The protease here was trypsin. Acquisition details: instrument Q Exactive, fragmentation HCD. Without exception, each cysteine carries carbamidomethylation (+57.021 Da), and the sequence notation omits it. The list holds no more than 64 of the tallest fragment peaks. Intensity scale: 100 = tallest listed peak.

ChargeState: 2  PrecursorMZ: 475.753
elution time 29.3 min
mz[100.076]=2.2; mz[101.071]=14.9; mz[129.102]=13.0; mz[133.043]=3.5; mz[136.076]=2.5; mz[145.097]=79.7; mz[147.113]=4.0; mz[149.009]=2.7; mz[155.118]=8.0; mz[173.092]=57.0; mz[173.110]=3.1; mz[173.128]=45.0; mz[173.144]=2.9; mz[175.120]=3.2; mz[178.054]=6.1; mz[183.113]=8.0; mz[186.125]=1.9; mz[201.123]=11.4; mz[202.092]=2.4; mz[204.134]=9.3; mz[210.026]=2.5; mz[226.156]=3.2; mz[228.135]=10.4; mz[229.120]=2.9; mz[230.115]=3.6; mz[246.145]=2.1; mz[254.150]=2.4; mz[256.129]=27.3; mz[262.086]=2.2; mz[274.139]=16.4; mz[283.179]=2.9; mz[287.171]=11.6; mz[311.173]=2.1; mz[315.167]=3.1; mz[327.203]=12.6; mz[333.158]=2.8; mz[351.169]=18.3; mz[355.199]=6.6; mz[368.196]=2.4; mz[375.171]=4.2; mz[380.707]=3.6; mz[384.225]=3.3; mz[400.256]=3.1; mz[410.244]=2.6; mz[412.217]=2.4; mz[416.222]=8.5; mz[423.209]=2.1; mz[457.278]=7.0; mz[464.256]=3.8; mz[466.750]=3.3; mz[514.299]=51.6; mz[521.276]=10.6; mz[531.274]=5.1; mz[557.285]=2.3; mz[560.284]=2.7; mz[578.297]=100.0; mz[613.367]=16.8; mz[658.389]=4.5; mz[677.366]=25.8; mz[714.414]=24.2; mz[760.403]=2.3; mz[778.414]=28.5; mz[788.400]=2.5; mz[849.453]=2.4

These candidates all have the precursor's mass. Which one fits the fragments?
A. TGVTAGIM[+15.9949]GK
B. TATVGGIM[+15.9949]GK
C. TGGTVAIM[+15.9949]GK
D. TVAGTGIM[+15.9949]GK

B fits best.

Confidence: 99%
Fragment assignments:
- y1-H2O, 129.10
- a2, 145.10
- y1, 147.11
- b2, 173.09
- internal TV-CO, 173.13
- internal TV-H2O, 183.11
- y2-H2O, 186.13
- internal TV, 201.12
- y2, 204.13
- internal GGI, 228.14
- a3, 246.15
- b3-H2O, 256.13
- b3, 274.14
- y3-CH4SO, 287.17
- internal TVGG, 315.17
- internal VGGI, 327.20
- y3-H2O, 333.16
- y3, 351.17
- b4-H2O, 355.20
- internal GGIM[+15.9949], 375.17
- y8-H2O²⁺, 380.71
- y4-CH4SO, 400.26
- b5-H2O, 412.22
- y9-H2O²⁺, 416.22
- y5-CH4SO, 457.28
- y4, 464.26
- prec-H2O²⁺, 466.75
- y6-CH4SO, 514.30
- y5, 521.28
- y6, 578.30
- y7-CH4SO, 613.37
- y7, 677.37
- y8-CH4SO, 714.41
- y8-H2O, 760.40
- y8, 778.41
- y9, 849.45